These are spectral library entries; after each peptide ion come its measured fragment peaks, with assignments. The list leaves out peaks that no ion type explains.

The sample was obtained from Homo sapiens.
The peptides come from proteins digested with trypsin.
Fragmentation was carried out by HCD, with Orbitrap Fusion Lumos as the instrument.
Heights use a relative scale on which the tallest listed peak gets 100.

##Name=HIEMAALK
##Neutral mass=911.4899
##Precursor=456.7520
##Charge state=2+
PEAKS
110.071;100 (imm H)
129.102;37 (y1-H2O)
130.086;23 (y1-NH3)
147.113;32 (y1)
223.155;15 (a2)
251.150;10 (b2)
260.197;6 (y2)
362.183;3 (b3-H2O)
380.197;5 (b3)
582.264;10 (b5)
653.310;8 (b6)
662.360;5 (y6)
775.430;6 (y7)
ID confidence: 0.99

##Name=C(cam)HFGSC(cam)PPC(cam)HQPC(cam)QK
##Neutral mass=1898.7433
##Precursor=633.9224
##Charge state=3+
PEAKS
110.071;83 (imm H)
120.081;9 (imm F)
129.102;39 (y1-H2O)
130.087;14 (y1-NH3)
133.043;49 (a1)
147.113;21 (y1)
205.097;7 (int FG)
230.096;11 (int C(cam)P-CO)
258.091;17 (int C(cam)P)
258.145;19 (y2-NH3)
266.126;6 (int HQ)
270.102;21 (a2)
275.172;10 (y2)
285.134;7 (int HF)
292.130;6 (int FGS)
298.097;100 (b2)
386.150;7 (int QPC(cam))
426.154;5 (int C(cam)HQ)
435.204;11 (y3)
445.163;26 (b3)
502.192;6 (b4)
515.225;7 (y4-NH3)
523.207;15 (int PC(cam)HQ)
527.731;10 (y8++)
532.256;55 (y4)
571.218;9 (b5-H2O)
576.253;37 (y9++)
580.576;7 (y14+++)
589.220;19 (b5)
620.261;26 (int PPC(cam)HQ)
643.293;18 (y5-NH3)
719.286;5 (y12-H2O++)
731.239;7 (b6-H2O)
749.242;24 (b6)
797.376;11 (y6)
877.343;7 (b14++)
1037.433;7 (y8-NH3)
1054.447;18 (y8)
1151.508;29 (y9)
ID confidence: 0.99

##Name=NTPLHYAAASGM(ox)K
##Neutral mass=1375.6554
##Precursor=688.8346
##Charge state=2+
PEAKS
110.071;100 (imm H)
129.102;79 (y1-H2O)
130.087;24 (y1-NH3)
136.076;9 (imm Y)
147.113;41 (y1)
188.103;53 (a2)
198.087;14 (b2-H2O)
199.072;4 (b2-NH3)
216.098;31 (b2)
230.150;13 (y2-CH4SO)
287.172;11 (y3-CH4SO)
294.149;9 (y2)
295.142;13 (b3-H2O)
313.152;7 (b3)
348.202;26 (int PLH)
351.171;9 (y3)
374.203;20 (y4-CH4SO)
438.203;10 (y4)
444.222;56 (y9-CH4SO++)
445.243;15 (y5-CH4SO)
476.221;43 (y9++)
509.242;10 (y5)
511.265;12 (int PLHY)
516.276;18 (y6-CH4SO)
532.770;5 (y10++)
535.302;7 (a5)
545.285;9 (b5-H2O)
546.277;6 (b5-NH3)
549.292;47 (y11-CH4SO++)
563.298;13 (b5)
580.277;17 (y6)
581.289;23 (y11++)
587.315;43 (y7-CH4SO)
651.316;31 (y7)
653.338;16 (int PLHYAA)
656.840;14 (precursor-CH4SO++)
679.834;5 (precursor-H2O++)
726.367;11 (b6)
750.378;78 (y8-CH4SO)
797.392;9 (b7)
814.377;40 (y8)
850.427;6 (b8-H2O)
868.429;14 (b8)
887.439;54 (y9-CH4SO)
933.427;5 (y9-H2O)
951.436;32 (y9)
1000.524;15 (y10-CH4SO)
1064.527;6 (y10)
1097.574;39 (y11-CH4SO)
1161.566;14 (y11)
ID confidence: 0.99